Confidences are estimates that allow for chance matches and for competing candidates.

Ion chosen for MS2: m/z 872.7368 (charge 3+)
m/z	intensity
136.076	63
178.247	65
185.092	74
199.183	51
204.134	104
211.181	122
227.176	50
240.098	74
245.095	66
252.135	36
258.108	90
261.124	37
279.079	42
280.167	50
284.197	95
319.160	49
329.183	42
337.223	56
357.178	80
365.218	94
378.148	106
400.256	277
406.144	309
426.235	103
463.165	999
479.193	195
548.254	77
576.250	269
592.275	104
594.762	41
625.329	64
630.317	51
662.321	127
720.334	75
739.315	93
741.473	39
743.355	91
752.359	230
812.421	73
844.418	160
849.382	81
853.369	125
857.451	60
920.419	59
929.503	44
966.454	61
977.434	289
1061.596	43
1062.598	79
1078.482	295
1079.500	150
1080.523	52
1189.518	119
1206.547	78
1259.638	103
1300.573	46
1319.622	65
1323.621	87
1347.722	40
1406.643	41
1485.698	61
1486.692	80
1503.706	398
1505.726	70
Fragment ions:
y2 +GK 204.134
y3 +D 319.160
y4 +C(cam) 479.193
y4(2+) 240.098
y5 +L 592.275
y6 +Q 720.334
y7 +E 849.382
y8 +A 920.419
y9 +G 977.434
y10 +T 1078.482
y11 +Q 1206.547
y12 +L 1319.622
y13 +S 1406.643
y14 +P 1503.706
y14(2+) 752.359
b3 +C(pyrocam)YV 406.144
b4 +G 463.165
b5 +L 576.250
b6 +Y 739.315
y11-17 1189.518
y11-18(2+) 594.762
y14-18 1485.698
y14-17 1486.692
y14-18(2+) 743.355
a2 279.079
a3 378.148
a5 548.254
internal PS 185.092
internal EQ 258.108
internal SLQ 329.183
internal PSLQ 426.235
imm(Y) 136.076
Match: C(pyrocam)YVGLYSTSVPSLQTGAEQLC(cam)DGK (70%)
Measured neutral mass: 2615.189 Da

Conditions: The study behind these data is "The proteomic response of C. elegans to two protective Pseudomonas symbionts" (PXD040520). The specimen is from Caenorhabditis elegans. Sample conditions: material: whole body; genotype: wild type; treatment: Escherichia coli OP50 (control); time: 12 h post L4 (young adult); medium: peptone-free medium plates. Enzymatic digestion was performed using trypsin. MS instrument: Orbitrap Fusion Lumos | fragmentation: HCD.